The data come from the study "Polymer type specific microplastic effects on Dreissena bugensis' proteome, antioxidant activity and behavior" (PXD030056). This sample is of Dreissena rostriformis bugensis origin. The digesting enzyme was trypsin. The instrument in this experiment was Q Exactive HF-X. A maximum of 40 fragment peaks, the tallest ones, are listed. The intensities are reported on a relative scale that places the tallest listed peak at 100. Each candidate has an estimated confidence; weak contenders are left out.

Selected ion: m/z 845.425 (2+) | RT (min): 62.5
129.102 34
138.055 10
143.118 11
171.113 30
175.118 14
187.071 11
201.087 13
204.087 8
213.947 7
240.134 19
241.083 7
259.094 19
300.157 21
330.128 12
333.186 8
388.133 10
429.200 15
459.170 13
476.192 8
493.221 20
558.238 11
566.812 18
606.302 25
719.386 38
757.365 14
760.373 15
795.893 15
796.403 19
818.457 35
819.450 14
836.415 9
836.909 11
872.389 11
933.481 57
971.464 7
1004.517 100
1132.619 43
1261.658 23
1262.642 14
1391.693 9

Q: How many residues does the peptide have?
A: Residue count: 15.

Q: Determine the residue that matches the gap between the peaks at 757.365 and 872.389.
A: Spacing 115.024 -> aspartate (D), residue mass 115.027.

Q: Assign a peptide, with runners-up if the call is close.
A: VAEEEKADVIIC(+57.02)GTR
Confidence: very high, 99%

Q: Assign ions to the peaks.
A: {"143.12": "a(2)", "171.11": "b(2)", "175.12": "y(1)", "187.07": "internal-AD", "201.09": "internal-AE", "241.08": "internal-EE-H2O", "259.09": "internal-EE", "300.16": "b(3)", "330.13": "internal-AEE", "333.19": "y(3)", "388.13": "internal-EEE", "429.20": "b(4)", "459.17": "internal-AEEE", "476.19": "y(4)-NH3", "493.22": "y(4)", "558.24": "b(5)", "566.81": "y(10) 2+", "606.30": "y(5)", "719.39": "y(6)", "757.37": "b(7)", "760.37": "y(13) 2+", "795.89": "y(14) 2+", "818.46": "y(7)", "836.42": "parent-H2O 2+", "836.91": "parent-NH3 2+", "872.39": "b(8)", "933.48": "y(8)", "971.46": "b(9)", "1004.52": "y(9)", "1132.62": "y(10)", "1261.66": "y(11)"}